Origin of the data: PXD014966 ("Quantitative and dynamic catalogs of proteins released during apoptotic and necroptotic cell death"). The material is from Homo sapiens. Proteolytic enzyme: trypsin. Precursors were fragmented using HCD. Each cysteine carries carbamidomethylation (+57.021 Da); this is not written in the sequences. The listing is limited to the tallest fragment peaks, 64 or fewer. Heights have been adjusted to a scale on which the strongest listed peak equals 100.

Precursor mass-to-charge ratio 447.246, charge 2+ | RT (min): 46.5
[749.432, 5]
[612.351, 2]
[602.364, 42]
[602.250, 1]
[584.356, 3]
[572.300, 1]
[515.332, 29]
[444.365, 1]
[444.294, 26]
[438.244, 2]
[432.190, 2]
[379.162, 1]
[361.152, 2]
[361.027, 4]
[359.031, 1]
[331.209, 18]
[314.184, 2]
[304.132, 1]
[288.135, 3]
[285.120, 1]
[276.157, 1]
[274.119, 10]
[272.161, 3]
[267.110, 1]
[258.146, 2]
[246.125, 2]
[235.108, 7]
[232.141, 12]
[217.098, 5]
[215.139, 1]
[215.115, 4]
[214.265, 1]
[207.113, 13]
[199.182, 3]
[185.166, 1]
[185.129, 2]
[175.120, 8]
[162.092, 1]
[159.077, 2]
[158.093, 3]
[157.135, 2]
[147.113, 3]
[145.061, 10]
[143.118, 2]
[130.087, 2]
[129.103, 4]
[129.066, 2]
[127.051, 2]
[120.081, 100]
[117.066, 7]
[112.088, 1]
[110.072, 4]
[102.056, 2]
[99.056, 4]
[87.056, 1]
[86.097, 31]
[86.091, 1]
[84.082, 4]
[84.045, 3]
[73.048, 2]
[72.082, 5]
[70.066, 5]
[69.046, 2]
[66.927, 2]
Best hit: GSFSALVGR [near certain]
Modified residues: none
Formula: C39H64N12O12
Monoisotopic mass: 892.4767 Da
Bonds covered: 7 of 8
Taxon: Homo sapiens
Measured neutral mass: 892.477 Da
Explained peaks:
- 72.082: imm V
- 86.097: imm L/I
- 112.088: imm R-NH3
- 117.066: a2
- 120.081: imm F
- 127.051: b2-H2O
- 145.061: b2
- 157.135: internal AL-CO
- 158.093: y1-NH3
- 159.077: internal SA
- 175.120: y1
- 185.129: internal AL
- 207.113: internal SF-CO
- 215.115: y2-NH3
- 217.098: internal SF-H2O
- 232.141: y2
- 235.108: internal SF
- 272.161: internal SAL
- 274.119: b3-H2O
- 314.184: y3-NH3
- 331.209: y3
- 361.152: b4-H2O
- 379.162: b4
- 432.190: b5-H2O
- 438.244: p-H2O 2+
- 444.294: y4
- 515.332: y5
- 584.356: y6-H2O
- 602.364: y6
- 749.432: y7